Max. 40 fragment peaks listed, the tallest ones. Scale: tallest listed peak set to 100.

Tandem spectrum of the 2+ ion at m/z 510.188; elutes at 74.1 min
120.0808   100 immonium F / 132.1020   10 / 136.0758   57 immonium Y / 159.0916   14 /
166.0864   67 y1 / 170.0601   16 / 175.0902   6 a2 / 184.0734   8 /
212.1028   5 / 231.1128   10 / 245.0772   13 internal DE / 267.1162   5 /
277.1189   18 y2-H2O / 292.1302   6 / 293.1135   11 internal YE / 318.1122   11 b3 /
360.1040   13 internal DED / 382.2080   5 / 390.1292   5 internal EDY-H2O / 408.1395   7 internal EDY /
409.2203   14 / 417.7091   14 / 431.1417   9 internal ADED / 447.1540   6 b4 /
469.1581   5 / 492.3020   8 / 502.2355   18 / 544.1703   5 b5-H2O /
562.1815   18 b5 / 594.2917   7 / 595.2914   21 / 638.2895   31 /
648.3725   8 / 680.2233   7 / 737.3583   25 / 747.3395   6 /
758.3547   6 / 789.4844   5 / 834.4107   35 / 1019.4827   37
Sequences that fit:
* MADEDYEF, 0.98
Calculated mass: 1018.3590 Da
Intensity explained: 51%
Backbone bonds with an ion: 4 of 7
Order not shown by the fragments: M1-D3, Y6-E7
Another precursor seems to contribute: WPVGGDSRF [z=2] - 409.2203 = y3, 638.2895 = y6, 737.3583 = y7, 834.4107 = y8

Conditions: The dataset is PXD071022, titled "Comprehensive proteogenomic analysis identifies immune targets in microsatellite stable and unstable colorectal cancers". Sample from Homo sapiens. Conditions of this sample: material: primary tumor tissue (rectum); clinical group: rectum adenocarcinoma; extract: HLA class I peptides (W6/32 immunoprecipitation). The peptides were analyzed without enzymatic digestion. Recorded on Orbitrap Ascend.